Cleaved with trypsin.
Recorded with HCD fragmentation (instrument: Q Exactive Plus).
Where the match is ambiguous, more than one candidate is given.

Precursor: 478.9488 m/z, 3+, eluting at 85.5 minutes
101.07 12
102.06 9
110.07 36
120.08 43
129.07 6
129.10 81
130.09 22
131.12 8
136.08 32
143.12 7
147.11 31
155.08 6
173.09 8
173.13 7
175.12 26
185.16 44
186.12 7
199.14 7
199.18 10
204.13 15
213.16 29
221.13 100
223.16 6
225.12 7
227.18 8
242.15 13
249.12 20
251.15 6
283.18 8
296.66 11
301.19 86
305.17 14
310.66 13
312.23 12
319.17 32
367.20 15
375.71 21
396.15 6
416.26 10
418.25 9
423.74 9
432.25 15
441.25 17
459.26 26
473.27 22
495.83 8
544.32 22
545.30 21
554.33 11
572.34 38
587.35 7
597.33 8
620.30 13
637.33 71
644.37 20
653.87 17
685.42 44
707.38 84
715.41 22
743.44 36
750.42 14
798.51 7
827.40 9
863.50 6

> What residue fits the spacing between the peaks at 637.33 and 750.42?
The gap equals 113.09 and corresponds to leucine or isoleucine (L/I), which has a residue mass of 113.08.

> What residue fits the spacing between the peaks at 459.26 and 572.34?
A difference of 113.08 is observed; it matches leucine or isoleucine (L/I), residue mass 113.08.

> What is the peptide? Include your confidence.
KIEEHILIGTPGK
How sure: 99%

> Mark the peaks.
102.06 immonium E, 110.07 immonium H, 129.10 y1-H2O, 130.09 y1-NH3, 147.11 y1, 155.08 int PG, 186.12 y2-H2O, 199.18 int IL-CO, 204.13 y2, 221.13 y5-H2O 2+, 223.16 int HI-CO, 227.18 int IL, 251.15 int HI, 283.18 y3-H2O, 301.19 y3, 310.66 b5-NH3 2+, 319.17 b5 2+, 367.20 b6-NH3 2+, 375.71 b6 2+, 396.15 int EEH, 423.74 b7-NH3 2+, 432.25 b7 2+, 441.25 y5-H2O, 459.26 y5, 473.27 precursor-NH3 3+, 554.33 y6-H2O, 572.34 y6, 597.33 y11 2+, 620.30 b5-NH3, 637.33 b5, 653.87 y12 2+, 685.42 y7, 750.42 b6, 798.51 y8, 863.50 b7
Another precursor seems to contribute: LVVVGAGGVGK, charge 2, m/z 478.30; its peaks: 213.16 b2, 312.23 b3, 545.30 y7, 644.37 y8, 743.44 y9